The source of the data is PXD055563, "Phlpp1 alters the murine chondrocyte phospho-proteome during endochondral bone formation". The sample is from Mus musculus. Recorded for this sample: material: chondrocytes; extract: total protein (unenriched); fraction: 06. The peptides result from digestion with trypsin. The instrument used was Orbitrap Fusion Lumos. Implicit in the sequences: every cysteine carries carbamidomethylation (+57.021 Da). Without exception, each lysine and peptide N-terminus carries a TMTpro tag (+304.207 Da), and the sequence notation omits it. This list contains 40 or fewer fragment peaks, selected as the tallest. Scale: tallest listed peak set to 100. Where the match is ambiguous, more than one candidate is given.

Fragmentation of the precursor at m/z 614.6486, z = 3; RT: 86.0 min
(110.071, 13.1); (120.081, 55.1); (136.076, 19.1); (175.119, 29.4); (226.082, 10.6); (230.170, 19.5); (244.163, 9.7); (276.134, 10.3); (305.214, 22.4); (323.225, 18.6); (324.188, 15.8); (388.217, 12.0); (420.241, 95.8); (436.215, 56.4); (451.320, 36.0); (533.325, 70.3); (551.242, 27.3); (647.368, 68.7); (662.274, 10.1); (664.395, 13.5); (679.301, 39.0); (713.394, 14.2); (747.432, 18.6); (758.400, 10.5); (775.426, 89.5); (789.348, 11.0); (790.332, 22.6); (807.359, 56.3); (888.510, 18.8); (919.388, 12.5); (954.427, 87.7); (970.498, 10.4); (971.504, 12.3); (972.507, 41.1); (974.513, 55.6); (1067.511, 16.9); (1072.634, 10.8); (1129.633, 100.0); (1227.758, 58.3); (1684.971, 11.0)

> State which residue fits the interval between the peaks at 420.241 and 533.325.
The observed gap, 113.084, agrees with the residue mass of leucine or isoleucine (L/I), 113.084.

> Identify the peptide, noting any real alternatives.
DLNQLFQQDSSSR
How sure: 0.99

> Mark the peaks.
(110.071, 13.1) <?>; (120.081, 55.1) <F immonium>; (136.076, 19.1) <?>; (175.119, 29.4) <y1>; (226.082, 10.6) <?>; (230.170, 19.5) <?>; (244.163, 9.7) <?>; (276.134, 10.3) <int(FQ)>; (305.214, 22.4) <cleaved tag>; (323.225, 18.6) <?>; (324.188, 15.8) <?>; (388.217, 12.0) <?>; (420.241, 95.8) <b1>; (436.215, 56.4) <y4>; (451.320, 36.0) <?>; (533.325, 70.3) <b2>; (551.242, 27.3) <y5>; (647.368, 68.7) <b3>; (662.274, 10.1) <y6-NH3>; (664.395, 13.5) <?>; (679.301, 39.0) <y6>; (713.394, 14.2) <?>; (747.432, 18.6) <a4>; (758.400, 10.5) <b4-NH3>; (775.426, 89.5) <b4>; (789.348, 11.0) <y7-H2O>; (790.332, 22.6) <y7-NH3>; (807.359, 56.3) <y7>; (888.510, 18.8) <b5>; (919.388, 12.5) <?>; (954.427, 87.7) <y8>; (970.498, 10.4) <?>; (971.504, 12.3) <?>; (972.507, 41.1) <?>; (974.513, 55.6) <?>; (1067.511, 16.9) <y9>; (1072.634, 10.8) <?>; (1129.633, 100.0) <?>; (1227.758, 58.3) <?>; (1684.971, 11.0) <?>

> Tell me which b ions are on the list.
b1, b2, b3, b4 and b5.